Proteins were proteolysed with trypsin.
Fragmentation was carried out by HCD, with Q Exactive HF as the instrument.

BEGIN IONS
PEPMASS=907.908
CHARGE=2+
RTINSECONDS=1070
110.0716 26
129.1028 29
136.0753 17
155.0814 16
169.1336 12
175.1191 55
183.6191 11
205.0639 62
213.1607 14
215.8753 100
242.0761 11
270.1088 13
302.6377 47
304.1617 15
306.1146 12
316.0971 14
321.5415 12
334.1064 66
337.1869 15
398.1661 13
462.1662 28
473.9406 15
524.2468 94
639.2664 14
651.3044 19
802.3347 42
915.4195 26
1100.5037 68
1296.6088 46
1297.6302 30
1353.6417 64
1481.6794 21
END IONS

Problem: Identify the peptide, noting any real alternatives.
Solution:
1. M[Oxidation]GEQGPVGQIYDGYER, confident

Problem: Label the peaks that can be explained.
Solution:
524.2468: y4
1100.5037: y9
334.1064: b3
1353.6417: y12
205.0639: b2
175.1191: y1
1296.6088: y11
802.3347: y6
462.1662: b4
915.4195: y7
651.3044: b7-CH4SO
136.0753: Imm-Y
155.0814: int GP
304.1617: y2
639.2664: y5
316.0971: b3-H2O
270.1088: b3-CH4SO
398.1661: b4-CH4SO
306.1146: a3

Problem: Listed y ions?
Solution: y1, y2, y4, y5, y6, y7, y9, y11 and y12.